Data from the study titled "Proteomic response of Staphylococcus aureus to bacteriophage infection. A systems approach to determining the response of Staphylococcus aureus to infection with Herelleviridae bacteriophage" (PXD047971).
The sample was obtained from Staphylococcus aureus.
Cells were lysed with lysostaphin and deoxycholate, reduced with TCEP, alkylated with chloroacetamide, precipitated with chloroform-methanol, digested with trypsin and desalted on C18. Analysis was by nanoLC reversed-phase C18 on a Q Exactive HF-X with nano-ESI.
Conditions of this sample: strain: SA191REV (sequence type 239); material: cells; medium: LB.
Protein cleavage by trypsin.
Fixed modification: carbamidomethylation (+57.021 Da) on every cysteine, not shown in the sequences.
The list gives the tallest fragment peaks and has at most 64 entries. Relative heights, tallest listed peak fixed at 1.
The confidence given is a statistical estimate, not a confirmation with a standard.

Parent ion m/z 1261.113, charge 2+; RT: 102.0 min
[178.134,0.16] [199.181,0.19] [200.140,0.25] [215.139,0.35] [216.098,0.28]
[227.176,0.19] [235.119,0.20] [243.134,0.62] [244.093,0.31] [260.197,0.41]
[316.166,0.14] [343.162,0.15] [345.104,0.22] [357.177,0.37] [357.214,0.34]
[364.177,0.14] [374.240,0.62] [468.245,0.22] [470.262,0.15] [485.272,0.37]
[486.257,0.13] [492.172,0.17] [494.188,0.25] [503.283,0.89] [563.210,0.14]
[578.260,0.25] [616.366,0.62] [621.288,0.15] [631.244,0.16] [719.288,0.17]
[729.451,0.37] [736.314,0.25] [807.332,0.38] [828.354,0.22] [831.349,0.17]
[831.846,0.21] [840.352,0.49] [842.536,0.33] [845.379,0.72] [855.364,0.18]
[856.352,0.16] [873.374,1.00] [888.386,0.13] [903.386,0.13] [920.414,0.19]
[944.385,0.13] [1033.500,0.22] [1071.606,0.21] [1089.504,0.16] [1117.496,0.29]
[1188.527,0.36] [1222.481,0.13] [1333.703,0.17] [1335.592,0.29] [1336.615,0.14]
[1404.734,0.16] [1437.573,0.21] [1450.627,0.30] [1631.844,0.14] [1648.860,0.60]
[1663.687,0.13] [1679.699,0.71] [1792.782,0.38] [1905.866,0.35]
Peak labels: y(2) +LK 260.197, y(3) +N 374.240, y(4) +E 503.283, y(5) +I 616.366, y(6) +L 729.451, y(7) +L 842.536, y(9) +ND 1071.606, y(11) +FD 1333.703, y(12) +A 1404.734, y(14) +PF 1648.860, b(2) +LE 243.134, b(5) +TNY 621.288, b(6) +D 736.314, b(7) +H 873.374, b(9) +PF 1117.496, b(10) +A 1188.527, b(11) +F 1335.592, b(12) +D 1450.627, b(14) +ND 1679.699, b(14)²⁺ 840.352, b(15) +L 1792.782, b(16) +L 1905.866, y(3)-NH3 357.214, y(4)-H2O 485.272, y(4)-NH3 486.257, y(14)-NH3 1631.844, b(6)-NH3 719.288, b(7)-H2O 855.364, b(7)-NH3 856.352, b(14)-H2O²⁺ 831.349, b(14)-NH3²⁺ 831.846, b(15)-NH3²⁺ 888.386, a(2) 215.139, a(7) 845.379, a(9) 1089.504, int(LL-CO) 199.181, int(TN) 216.098, int(LL) 227.176, int(HP) 235.119, int(EN) 244.093, int(PFA) 316.166, int(NDL) 343.162, int(DND) 345.104, int(IEN) 357.177, int(LIEN) 470.262, int(FDND) 492.172, int(TNYD) 494.188, int(PFAFD) 578.260
Matches: {"LETNYDHPFAFDNDLLIENLK": "confident, 99%"}
Chemical formula: C115H169N27O37
Intensity explained: 84%
Backbone bonds with an ion: 14 of 20
Source protein: Uridine kinase (udk, P67410)
Protein positions: 54-74
Observed mass: 2520.211 Da
Stretches of unproven order: L1-E2, T3-Y5, P8-F9, N13-D14, L20-K21